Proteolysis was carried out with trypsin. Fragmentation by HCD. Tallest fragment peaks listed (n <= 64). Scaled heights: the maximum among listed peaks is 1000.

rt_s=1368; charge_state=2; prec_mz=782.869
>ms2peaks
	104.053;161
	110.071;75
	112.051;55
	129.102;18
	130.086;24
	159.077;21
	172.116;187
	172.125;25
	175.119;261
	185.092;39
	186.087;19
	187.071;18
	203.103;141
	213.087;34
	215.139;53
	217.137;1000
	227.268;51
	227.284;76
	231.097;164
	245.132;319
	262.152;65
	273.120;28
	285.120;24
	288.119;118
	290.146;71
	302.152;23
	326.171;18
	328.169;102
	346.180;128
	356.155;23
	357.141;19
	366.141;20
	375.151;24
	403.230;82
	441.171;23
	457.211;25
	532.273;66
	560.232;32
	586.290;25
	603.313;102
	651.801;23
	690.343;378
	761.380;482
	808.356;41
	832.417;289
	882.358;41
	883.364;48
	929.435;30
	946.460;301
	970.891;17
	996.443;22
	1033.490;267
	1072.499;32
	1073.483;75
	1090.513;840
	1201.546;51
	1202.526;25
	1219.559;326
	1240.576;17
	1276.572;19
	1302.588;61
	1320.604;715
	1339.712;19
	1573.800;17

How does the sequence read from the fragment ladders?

Neutral precursor mass: 1563.723 Da, from m/z 782.869 at charge 2+.

Series: y; read from: C-terminus; start: water plus a proton (19.018):
y1 175.119: +156.101 = R
y2 290.146: +115.027 = D
y3 403.230: +113.084 = L/I
y4 532.273: +129.043 = E
y5 603.313: +71.040 = A
y6 690.343: +87.030 = S
y7 761.380: +71.037 = A
y8 832.417: +71.037 = A
y9 946.460: +114.043 = N
y10 1033.490: +87.030 = S
y11 1090.513: +57.023 = G
y12 1219.559: +129.046 = E
y13 1320.604: +101.045 = T
Intact peptide (MH+) less the final y ion: 244.13 = a mass that would fit F + P, or L/I + M

With a proton (1.007) as the starting point, the b ladder from the N-terminus reads:
b2 245.132: +244.125 = a mass that would fit F + P, or L/I + M
b3 346.180: +101.048 = T

Together the steps give {244.125}TEGSNAASAELDR, with each open stretch written as its mass. Read L as L or I.

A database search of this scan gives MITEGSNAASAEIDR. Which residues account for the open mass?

244.125: MI, 244.125 by calculation
The whole peptide comes to 1563.720 Da, against 1563.723 measured.

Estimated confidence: confident
Assignments: imm M = 104.053; internal AS = 159.077; y1 = 175.119; internal NA = 186.087; internal EG = 187.071; internal TE-CO = 203.103; internal TE-H2O = 213.087; internal IT = 215.139; a2 = 217.137; internal TE = 231.097; b2 = 245.132; y2-NH3 = 273.120; internal TEG = 288.119; y2 = 290.146; b3-H2O = 328.169; b3 = 346.180; internal TEGS = 375.151; y3 = 403.230; b4-H2O = 457.211; y4 = 532.273; y5-NH3 = 586.290; y5 = 603.313; y13-H2O^2 = 651.801; y6 = 690.343; y7 = 761.380; y8 = 832.417; y9-NH3 = 929.435; y9 = 946.460; y10 = 1033.490; y11-H2O = 1072.499; y11-NH3 = 1073.483; y11 = 1090.513; y12-H2O = 1201.546; y12-NH3 = 1202.526; y12 = 1219.559; y13-H2O = 1302.588; y13 = 1320.604